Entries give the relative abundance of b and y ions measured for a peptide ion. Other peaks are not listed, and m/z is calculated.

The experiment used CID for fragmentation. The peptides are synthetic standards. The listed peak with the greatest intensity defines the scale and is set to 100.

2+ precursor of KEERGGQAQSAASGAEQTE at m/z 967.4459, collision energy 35
377.167 3 y3
387.187 2 b3
506.209 3 y4
536.263 1 b10++
543.289 13 b4
571.781 2 b11++
577.246 2 y5
600.310 5 b5
607.300 6 b12++
634.268 5 y6
650.816 8 b13++
657.331 15 b6
714.845 9 b15++
721.300 33 y7
774.356 15 y16++
779.366 29 b16++
785.390 32 b7
792.337 20 y8
838.877 14 y17++
843.396 97 b17++
856.427 34 b8
863.374 15 y9
893.919 100 b18++
903.398 27 y18++
950.406 39 y10
984.486 56 b9
1071.518 17 b10
1078.465 9 y11
1142.555 62 b11
1149.502 9 y12
1213.592 92 b12
1277.560 1 y13
1300.624 40 b13
1357.646 11 b14
1391.603 6 y15
1428.683 39 b15
1547.704 6 y16
1557.725 29 b16
1676.747 9 y17
1805.790 3 y18

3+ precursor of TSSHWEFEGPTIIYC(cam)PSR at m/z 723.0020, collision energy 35
260.121 1 y4++
262.151 1 y2
276.119 1 b3
300.132 1 b5++
341.652 5 y5++
359.204 15 y3
364.654 1 b6++
398.195 5 y6++
413.178 1 b4
438.188 1 b7++
454.737 5 y7++
502.709 2 b8++
505.260 1 y8++
519.234 39 y4
531.220 3 b9++
553.787 19 y9++
579.746 1 b10++
582.298 13 y10++
599.257 4 b5
630.270 20 b11++
646.819 4 y11++
682.298 100 y5
686.812 72 b12++
728.300 3 b6
743.354 64 b13++
784.874 1 y13++
795.382 93 y6
824.886 41 b14++
875.368 5 b7
877.914 2 y14++
904.901 26 b15++
908.466 11 y7
946.443 1 y15++
996.943 4 b17++
1004.411 17 b8
1009.514 2 y8
1033.475 1 y17++
1061.432 12 b9
1106.566 2 y9
1163.588 2 y10
1259.533 3 b11
1372.617 5 b12
1439.699 1 y12
1485.701 3 b13
1648.764 1 b14

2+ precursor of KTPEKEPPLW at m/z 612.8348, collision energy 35
205.097 9 y1
230.150 15 b2
318.181 4 y2
327.203 1 b3
357.195 3 b6++
385.216 3 y6++
405.721 1 b7++
415.234 5 y3
454.248 4 b8++
456.245 4 b4
498.263 52 y8++
510.790 39 b9++
512.287 37 y4
548.787 40 y9++
584.340 19 b5
641.329 2 y5
713.383 10 b6
769.424 6 y6
810.436 1 b7
898.467 3 y7
907.488 3 b8
995.520 100 y8
1020.572 10 b9
1096.567 26 y9

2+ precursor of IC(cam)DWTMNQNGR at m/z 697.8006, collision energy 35
232.140 6 y2
274.122 24 b2
294.646 2 y5++
346.183 22 y3
360.166 1 y6++
389.149 30 b3
474.242 20 y4
503.730 7 y8++
561.243 4 y9++
575.228 25 b4
588.285 71 y5
641.259 44 y10++
676.276 35 b5
719.325 52 y6
807.316 21 b6
820.373 84 y7
921.359 11 b7
1006.452 50 y8
1049.418 9 b8
1121.479 100 y9
1163.461 7 b9
1220.482 14 b10
1281.510 2 y10

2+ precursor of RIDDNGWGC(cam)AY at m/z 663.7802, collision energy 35
182.081 1 y1
253.118 10 y2
270.192 2 b2
336.159 1 b6++
385.219 4 b3
413.149 6 y3
429.199 2 b7++
457.709 4 b8++
470.170 16 y4
500.246 8 b4
537.725 8 b9++
573.243 100 b10++
614.289 8 b5
656.250 7 y5
671.311 6 b6
713.271 6 y6
827.314 3 y7
857.390 36 b7
914.411 10 b8
942.341 2 y8
1057.368 4 y9
1074.442 24 b9
1145.479 13 b10
1170.452 1 y10

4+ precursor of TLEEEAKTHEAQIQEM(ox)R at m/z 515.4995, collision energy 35
175.119 2 y1
215.139 9 b2
226.102 1 y3++
290.131 3 y4++
322.154 6 y2
344.182 1 b3
346.673 4 y5++
390.188 1 b10+++
401.203 2 b7++
410.703 1 y6++
413.867 1 b11+++
420.200 1 y10+++
446.221 1 y7++
451.197 37 y3
456.553 14 b12+++
473.224 2 b4
486.577 11 y12+++
494.247 11 b13+++
520.256 1 b9++
572.605 2 y14+++
579.255 22 y4
579.272 22 y9++
579.948 8 b15+++
584.778 2 b10++
602.267 2 b5
615.620 100 y15+++
620.296 5 b11++
629.796 3 y10++
653.314 7 y16+++
673.304 2 b6
684.326 53 b12++
692.340 5 y5
729.362 1 y12++
740.868 21 b13++
793.883 1 y13++
801.399 1 b7
804.897 2 b14++
820.398 1 y6
891.435 1 y7
902.447 1 b8
922.926 1 y15++
1020.478 1 y8
1039.505 1 b9
1157.537 1 y9

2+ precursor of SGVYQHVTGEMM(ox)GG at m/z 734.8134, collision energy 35
244.129 7 b3
280.096 12 y3
386.193 1 b7++
407.193 3 b4
411.137 33 y4
465.227 7 b9++
529.749 5 b10++
535.251 2 b5
540.179 2 y5
595.269 16 b11++
597.201 28 y6
613.252 23 y11++
662.787 8 y12++
668.787 100 b12++
672.310 8 b6
691.297 6 y13++
697.297 24 b13++
698.248 34 y7
771.378 24 b7
797.317 5 y8
872.426 46 b8
929.448 10 b9
934.376 12 y9
1058.490 75 b10
1062.434 7 y10
1189.531 31 b11
1225.498 5 y11
1336.566 1 b12

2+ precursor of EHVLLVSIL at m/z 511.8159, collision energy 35
240.134 1 b4++
245.186 7 y2
267.109 1 b2
296.676 1 b5++
332.218 44 y3
346.211 1 b6++
366.177 1 b3
389.727 3 b7++
431.286 9 y4
446.269 60 b8++
479.261 3 b4
544.370 2 y5
592.345 10 b5
657.455 1 y6
691.414 100 b6
756.523 1 y7
778.446 21 b7
891.530 20 b8
893.582 1 y8